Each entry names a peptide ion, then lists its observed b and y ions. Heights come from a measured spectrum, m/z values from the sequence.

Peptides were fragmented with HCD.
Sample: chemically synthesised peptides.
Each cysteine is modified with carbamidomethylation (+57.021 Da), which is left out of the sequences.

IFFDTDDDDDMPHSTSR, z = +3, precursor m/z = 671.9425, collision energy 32
> 175.119/8 "y1+"
> 261.160/43 "b2+"
> 262.151/9 "y2+"
> 294.148/6 "y5++"
> 342.675/12 "y6++"
> 363.199/15 "y3+"
> 408.195/4 "y7++"
> 450.231/35 "y4+"
> 465.709/3 "y8++"
> 523.222/5 "y9++"
> 580.735/6 "y10++"
> 587.290/15 "y5+"
> 624.303/2 "b5+"
> 638.249/10 "y11++"
> 684.342/100 "y6+"
> 695.762/11 "y12++"
> 746.286/18 "y13++"
> 803.800/14 "y14++"
> 815.383/23 "y7+"
> 877.334/12 "y15++"
> 930.410/10 "y8+"
> 950.868/2 "y16++"
> 1045.437/8 "y9+"
> 1160.464/7 "y10+"
> 1275.491/7 "y11+"
> 1390.518/6 "y12+"
> 1491.565/3 "y13+"
> 1606.592/2 "y14+"

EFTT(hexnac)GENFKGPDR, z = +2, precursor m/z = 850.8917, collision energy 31
> 175.119/43 "y1+"
> 277.118/27 "b2+"
> 378.166/10 "b3+"
> 387.199/9 "y3+"
> 444.220/100 "y4+"
> 510.249/18 "y9++"
> 572.315/32 "y5+"
> 719.383/10 "y6+"
> 833.426/45 "y7+"
> 962.469/18 "y8+"
> 1019.490/58 "y9+"
> 1323.618/33 "y10+"

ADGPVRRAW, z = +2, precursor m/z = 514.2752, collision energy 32
> 187.071/2 "b2+"
> 205.097/2 "y1+"
> 376.712/1 "b7++"
> 412.230/1 "b8++"
> 421.243/100 "y7++"
> 432.235/1 "y3+"

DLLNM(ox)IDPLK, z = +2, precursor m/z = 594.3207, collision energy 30
> 229.118/100 "b2+"
> 260.197/34 "y2+"
> 342.202/11 "b3+"
> 357.250/9 "y3+"
> 423.723/5 "y7++"
> 456.245/5 "b4+"
> 472.277/4 "y4+"
> 480.265/25 "y8++"
> 585.361/14 "y5+"
> 603.281/7 "b5+"
> 732.396/23 "y6+"
> 846.439/98 "y7+"
> 928.444/11 "b8+"
> 959.523/70 "y8+"

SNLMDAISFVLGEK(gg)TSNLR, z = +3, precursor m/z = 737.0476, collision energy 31
> 175.119/6 "y1+"
> 202.082/100 "b2+"
> 315.166/44 "b3+"
> 402.246/6 "y3+"
> 489.278/11 "y4+"
> 509.767/11 "y8++"
> 566.309/6 "y9++"
> 590.326/14 "y5+"
> 615.844/5 "y10++"
> 689.378/8 "y11++"
> 732.894/20 "y12++"
> 789.436/9 "y13++"
> 824.954/8 "y14++"
> 832.464/19 "y6+"
> 882.468/27 "y15++"
> 947.988/24 "y16++"
> 961.506/10 "y7+"
> 1004.530/11 "y17++"
> 1018.528/84 "y8+"
> 1131.612/40 "y9+"
> 1230.680/18 "y10+"
> 1377.749/7 "y11+"
> 1464.781/10 "y12+"

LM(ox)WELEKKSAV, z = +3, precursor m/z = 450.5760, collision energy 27
> 118.086/18 "y1+"
> 189.123/5 "y2+"
> 261.127/16 "b2+"
> 266.676/4 "y5++"
> 276.155/2 "y3+"
> 387.740/10 "y7++"
> 404.250/11 "y4+"
> 447.206/5 "b3+"
> 452.261/9 "y8++"
> 532.345/20 "y5+"
> 537.786/4 "b8++"
> 545.301/95 "y9++"
> 576.249/11 "b4+"
> 616.821/2 "b10++"
> 618.818/100 "y10++"
> 661.388/15 "y6+"
> 689.333/2 "b5+"
> 774.472/24 "y7+"
> 903.515/18 "y8+"
> 1089.594/2 "y9+"

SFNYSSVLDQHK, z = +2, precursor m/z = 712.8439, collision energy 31
> 147.113/7 "y1+"
> 235.108/45 "b2+"
> 284.172/26 "y2+"
> 349.151/45 "b3+"
> 412.230/18 "y3+"
> 457.241/4 "y8++"
> 512.214/11 "b4+"
> 527.257/29 "y4+"
> 538.772/6 "y9++"
> 595.794/15 "y10++"
> 599.246/3 "b5+"
> 640.341/40 "y5+"
> 739.410/22 "y6+"
> 826.442/50 "y7+"
> 913.474/100 "y8+"
> 1076.537/39 "y9+"
> 1190.580/28 "y10+"

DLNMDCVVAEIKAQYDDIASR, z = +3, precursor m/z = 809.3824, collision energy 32
> 175.119/9 "y1+"
> 229.118/55 "b2+"
> 262.151/5 "y2+"
> 333.188/15 "y3+"
> 343.161/57 "b3+"
> 446.272/37 "y4+"
> 474.202/15 "b4+"
> 561.299/30 "y5+"
> 583.794/30 "y10++"
> 589.229/4 "b5+"
> 640.336/23 "y11++"
> 676.326/17 "y6+"
> 704.857/10 "y12++"
> 740.376/42 "y13++"
> 749.259/3 "b6+"
> 789.910/50 "y14++"
> 839.389/45 "y7+"
> 919.459/30 "y16++"
> 967.448/40 "y8+"
> 976.973/50 "y17++"
> 1038.485/100 "y9+"
> 1042.493/29 "y18++"
> 1047.479/6 "b18++"
> 1099.514/23 "y19++"
> 1166.580/61 "y10+"
> 1279.664/30 "y11+"
> 1408.707/20 "y12+"
> 1479.744/34 "y13+"
> 1578.812/14 "y14+"
> 1677.881/3 "y15+"

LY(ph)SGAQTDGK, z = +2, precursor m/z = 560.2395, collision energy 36
> 147.113/23 "y1+"
> 204.134/49 "y2+"
> 319.161/23 "y3+"
> 357.121/63 "b2+"
> 420.209/47 "y4+"
> 444.153/6 "b3+"
> 501.174/6 "b4+"
> 548.267/8 "y5+"
> 572.212/6 "b5+"
> 619.305/7 "y6+"
> 676.326/32 "y7+"
> 763.358/100 "y8+"
> 1006.388/63 "y9+"

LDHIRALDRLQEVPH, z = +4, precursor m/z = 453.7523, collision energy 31
> 156.077/37 "y1+"
> 229.118/5 "b2+"
> 253.130/31 "y2+"
> 318.185/3 "b5++"
> 352.198/1 "y3+"
> 353.703/1 "b6++"
> 366.177/5 "b3+"
> 439.746/5 "y7++"
> 444.590/9 "b11+++"
> 445.249/10 "y11+++"
> 481.241/1 "y4+"
> 482.944/24 "y12+++"
> 487.604/12 "b12+++"
> 497.259/2 "y8++"
> 520.627/2 "b13+++"
> 528.630/64 "y13+++"
> 553.801/1 "y9++"
> 566.973/100 "y14+++"
> 589.320/3 "y10++"
> 666.381/18 "b11++"
> 667.370/5 "y11++"
> 706.399/2 "b6+"
> 722.383/2 "y6+"
> 730.902/12 "b12++"
> 780.436/4 "b13++"

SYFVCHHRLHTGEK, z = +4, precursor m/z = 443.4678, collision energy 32
> 147.113/15 "y1+"
> 251.103/13 "b2+"
> 311.134/4 "b7+++"
> 333.177/9 "y3+"
> 372.200/2 "y9+++"
> 420.738/4 "y7++"
> 425.544/12 "y10+++"
> 434.225/15 "y4+"
> 458.567/23 "y11+++"
> 489.267/27 "y8++"
> 507.590/46 "y12+++"
> 557.797/30 "y9++"
> 561.944/6 "y13+++"
> 571.283/5 "y5+"
> 637.812/100 "y10++"
> 684.367/6 "y6+"
> 687.346/34 "y11++"
> 760.881/9 "y12++"
> 840.469/5 "y7+"
> 977.528/11 "y8+"
> 1114.586/2 "y9+"

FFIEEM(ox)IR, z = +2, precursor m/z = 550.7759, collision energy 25
> 175.119/3 "y1+"
> 288.203/2 "y2+"
> 295.144/68 "b2+"
> 403.707/17 "y6++"
> 408.228/7 "b3+"
> 435.238/4 "y3+"
> 477.242/8 "y7++"
> 537.271/2 "b4+"
> 564.281/19 "y4+"
> 693.324/59 "y5+"
> 806.408/100 "y6+"
> 953.476/9 "y7+"

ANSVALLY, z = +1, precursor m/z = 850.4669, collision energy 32
> 182.081/10 "y1+"
> 186.087/50 "b2+"
> 273.119/100 "b3+"
> 295.165/49 "y2+"
> 372.188/75 "b4+"
> 408.249/6 "y3+"
> 443.225/50 "b5+"
> 556.309/40 "b6+"

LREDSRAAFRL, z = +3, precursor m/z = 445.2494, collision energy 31
> 132.102/2 "y1+"
> 270.192/1 "b2+"
> 379.201/3 "b6++"
> 410.743/100 "y7++"
> 435.271/2 "y3+"
> 450.238/1 "b8++"
> 468.257/1 "y8++"
> 506.309/3 "y4+"
> 514.262/56 "b4+"
> 523.773/2 "b9++"
> 532.778/5 "y9++"
> 577.346/5 "y5+"
> 601.823/3 "b10++"